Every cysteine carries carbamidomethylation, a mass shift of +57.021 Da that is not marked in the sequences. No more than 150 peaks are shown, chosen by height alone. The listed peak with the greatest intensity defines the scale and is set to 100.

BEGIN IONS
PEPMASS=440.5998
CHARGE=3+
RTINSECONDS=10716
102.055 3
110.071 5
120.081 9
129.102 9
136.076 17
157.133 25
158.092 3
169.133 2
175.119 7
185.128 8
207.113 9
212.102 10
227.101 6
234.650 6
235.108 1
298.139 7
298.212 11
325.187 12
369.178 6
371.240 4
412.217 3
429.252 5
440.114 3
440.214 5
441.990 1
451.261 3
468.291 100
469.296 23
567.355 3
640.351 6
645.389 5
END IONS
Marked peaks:
| m/z | ion |
|---|---|
| 468.29 | y4+ |
| 157.13 | a2+ |
| 469.30 | y4+ isotope |
| 325.19 | internal PNL |
| 298.21 | b3+ |
| 212.10 | internal PN |
| 185.13 | b2+ |
| 175.12 | y1+ |
| 234.65 | y4++ |
| 640.35 | b6+ |
| 429.25 | b4+ |
| 371.24 | y3+ |
| 451.26 | y4-NH3+ |
| 567.36 | y5+ |
| 158.09 | y1-NH3+ |
Possible peptides: {"AIIMPNLVPPVR": "99%"}
Chemical formula: C61H106N16O14S | Monoisotopic mass: 1318.7795 Da | Precursor error: -1.5 ppm | Explained intensity: 71% | Order not fixed by the main ion series: A1-I2, P5-N6, P10-V11

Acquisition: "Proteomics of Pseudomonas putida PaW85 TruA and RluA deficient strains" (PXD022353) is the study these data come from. The sample comes from Pseudomonas putida KT2440. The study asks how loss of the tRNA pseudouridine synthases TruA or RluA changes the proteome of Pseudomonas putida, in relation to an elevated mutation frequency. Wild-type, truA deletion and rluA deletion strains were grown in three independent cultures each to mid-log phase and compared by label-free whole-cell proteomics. Conditions of this sample: strain: PaW85 (KT2440 isogenic); material: whole cells; genotype: rluA deletion; medium: M9 glucose + casamino acids; time: mid-log phase. Proteins were digested with trypsin. Mass spectrometer used: LTQ Orbitrap XL.